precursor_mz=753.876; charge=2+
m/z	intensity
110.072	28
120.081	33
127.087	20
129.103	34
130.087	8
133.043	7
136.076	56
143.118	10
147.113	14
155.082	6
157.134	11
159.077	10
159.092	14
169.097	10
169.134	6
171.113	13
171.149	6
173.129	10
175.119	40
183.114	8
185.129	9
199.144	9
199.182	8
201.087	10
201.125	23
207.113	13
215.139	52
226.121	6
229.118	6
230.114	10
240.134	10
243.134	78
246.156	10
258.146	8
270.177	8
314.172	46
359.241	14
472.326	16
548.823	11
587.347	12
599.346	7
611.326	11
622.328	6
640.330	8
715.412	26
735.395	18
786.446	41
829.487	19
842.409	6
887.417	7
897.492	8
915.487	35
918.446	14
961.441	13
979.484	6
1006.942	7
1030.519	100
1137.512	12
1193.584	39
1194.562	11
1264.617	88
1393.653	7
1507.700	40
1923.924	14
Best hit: IEAYDEAQDILAR [99%]
Modifications: none
Formula: C65H103N17O24
Cleavages seen: 12 of 12
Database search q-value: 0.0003
Protein match: Peptide ABC transporter substrate-binding protein SapA (sapA, A0A7H8UJQ6)
Position in protein: 487-499
Protein's organism: Enterobacter cloacae
Observed mass: 1505.737 Da
Order taken from the database: none
Interpreted peaks: 136.076 [immonium Y], 157.134 [internal LA-CO], 175.119 [y1], 185.129 [internal LA], 201.087 [internal EA], 201.125 [internal DI-CO], 215.139 [a2], 229.118 [internal DI], 243.134 [b2], 246.156 [y2], 314.172 [b3], 359.241 [y3], 472.326 [y4], 587.347 [y5], 715.412 [y6], 786.446 [y7], 915.487 [y8], 1030.519 [y9], 1193.584 [y10], 1264.617 [y11], 1393.653 [y12]

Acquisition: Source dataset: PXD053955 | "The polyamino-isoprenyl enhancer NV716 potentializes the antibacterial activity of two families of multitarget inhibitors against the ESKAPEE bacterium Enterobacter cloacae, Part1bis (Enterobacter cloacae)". organism=Enterobacter cloacae. The sample: strain: ATCC 23355; material: cell lysate; extract: streptavidin enrichment of click-labelled proteins. Digestion protease: trypsin. Instrument: Q Exactive Plus. Fragments with a clear isotope pattern were recalculated as singly charged ions.